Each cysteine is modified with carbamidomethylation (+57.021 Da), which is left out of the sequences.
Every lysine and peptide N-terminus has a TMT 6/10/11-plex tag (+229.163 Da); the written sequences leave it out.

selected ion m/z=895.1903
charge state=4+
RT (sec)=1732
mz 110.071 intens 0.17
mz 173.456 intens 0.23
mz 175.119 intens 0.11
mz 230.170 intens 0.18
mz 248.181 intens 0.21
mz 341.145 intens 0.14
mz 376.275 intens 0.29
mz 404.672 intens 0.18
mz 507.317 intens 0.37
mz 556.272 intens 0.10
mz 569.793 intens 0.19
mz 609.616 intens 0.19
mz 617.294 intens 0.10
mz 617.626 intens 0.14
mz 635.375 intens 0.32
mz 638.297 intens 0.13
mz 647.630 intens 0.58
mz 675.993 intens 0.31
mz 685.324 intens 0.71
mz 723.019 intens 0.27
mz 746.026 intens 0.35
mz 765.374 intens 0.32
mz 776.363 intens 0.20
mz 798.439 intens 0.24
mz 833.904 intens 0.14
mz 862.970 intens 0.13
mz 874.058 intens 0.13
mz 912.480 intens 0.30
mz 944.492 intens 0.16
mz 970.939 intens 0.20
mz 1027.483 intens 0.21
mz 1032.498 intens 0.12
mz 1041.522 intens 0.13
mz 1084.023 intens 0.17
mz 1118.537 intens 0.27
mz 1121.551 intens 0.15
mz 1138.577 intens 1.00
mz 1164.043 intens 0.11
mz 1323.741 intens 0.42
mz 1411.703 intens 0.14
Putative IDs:
#1 NARPEDLMNMQHCNLLCLPENYQMK 0.99
PTMs: only the fixed ones | Chemical formula: C145[13C]8H247N41[15N]2O45S5 | Explained intensity: 69% | Bonds covered: 14 of 24 | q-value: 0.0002 | From protein: N-alpha-acetyltransferase 10 (NAA10, P41227) | Location: 5-29 | Residues whose order the peaks leave open: N1-D6, L7-Q11, E20-N21
Explained peaks: y1 at 376.275 | y2 at 507.317 | y3 at 635.375 | y4 at 798.439 | y6 at 1041.522 | y7 at 1138.577 | y7 2+ at 569.793 | y9 at 1411.703 | b6 at 912.480 | b11 2+ at 765.374 | b12 2+ at 833.904 | b12 3+ at 556.272 | b13 3+ at 609.616 | b14 2+ at 970.939 | b14 3+ at 647.630 | b15 2+ at 1027.483 | b15 3+ at 685.324 | b16 2+ at 1084.023 | b16 3+ at 723.019 | b17 2+ at 1164.043 | b17 3+ at 776.363 | y7-NH3 at 1121.551 | internal PEN at 341.145 | immonium H at 110.071 | cleaved tag at 230.170

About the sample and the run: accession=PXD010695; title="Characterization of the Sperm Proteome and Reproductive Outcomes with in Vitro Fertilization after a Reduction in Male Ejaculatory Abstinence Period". Sampled organism(s): Homo sapiens. Experimental condition: material: sperm from semen; clinical group: normal. Digest: trypsin. Fragmentation was carried out by HCD, with Orbitrap Fusion as the instrument.